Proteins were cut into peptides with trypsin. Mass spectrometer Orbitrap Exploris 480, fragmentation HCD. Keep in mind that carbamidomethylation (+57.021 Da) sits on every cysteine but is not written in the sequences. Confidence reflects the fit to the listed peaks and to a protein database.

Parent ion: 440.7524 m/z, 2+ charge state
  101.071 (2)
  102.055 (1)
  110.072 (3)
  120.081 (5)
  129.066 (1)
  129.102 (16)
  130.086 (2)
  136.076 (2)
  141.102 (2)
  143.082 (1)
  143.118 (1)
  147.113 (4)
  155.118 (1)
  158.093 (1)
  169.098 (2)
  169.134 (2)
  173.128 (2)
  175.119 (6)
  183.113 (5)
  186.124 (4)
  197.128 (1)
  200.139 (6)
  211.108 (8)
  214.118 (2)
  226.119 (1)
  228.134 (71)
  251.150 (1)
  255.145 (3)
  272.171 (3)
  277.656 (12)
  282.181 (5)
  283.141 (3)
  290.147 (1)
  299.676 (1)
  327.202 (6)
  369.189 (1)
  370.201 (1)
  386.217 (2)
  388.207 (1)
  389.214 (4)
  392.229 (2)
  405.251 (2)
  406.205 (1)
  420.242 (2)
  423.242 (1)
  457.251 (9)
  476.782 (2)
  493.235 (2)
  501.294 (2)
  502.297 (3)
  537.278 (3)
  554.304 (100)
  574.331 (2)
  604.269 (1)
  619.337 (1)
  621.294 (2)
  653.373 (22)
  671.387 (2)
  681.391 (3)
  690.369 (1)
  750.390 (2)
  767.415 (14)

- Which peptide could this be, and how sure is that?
  INVPANPR - 0.99

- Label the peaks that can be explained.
  141.102 is internal PA-CO | 158.093 is y1-NH3+ | 169.098 is internal PA | 169.134 is internal VP-CO | 175.119 is y1+ | 186.124 is internal NV-CO | 197.128 is internal VP | 200.139 is a2+ | 211.108 is b2-NH3+ | 214.118 is internal NV | 228.134 is b2+ | 255.145 is y2-NH3+ | 272.171 is y2+ | 277.656 is y5++ | 283.141 is internal PAN | 327.202 is b3+ | 369.189 is y3-NH3+ | 386.217 is y3+ | 457.251 is y4+ | 537.278 is y5-NH3+ | 554.304 is y5+ | 653.373 is y6+ | 750.390 is y7-NH3+ | 767.415 is y7+
Another precursor seems to contribute: HIHLPVQSGSSR/3 at m/z 439.91, with 251.150 is b2+ | 388.207 is b3+ | 406.205 is y4+ | 493.235 is y5+ | 501.294 is b4+ | 621.294 is y6+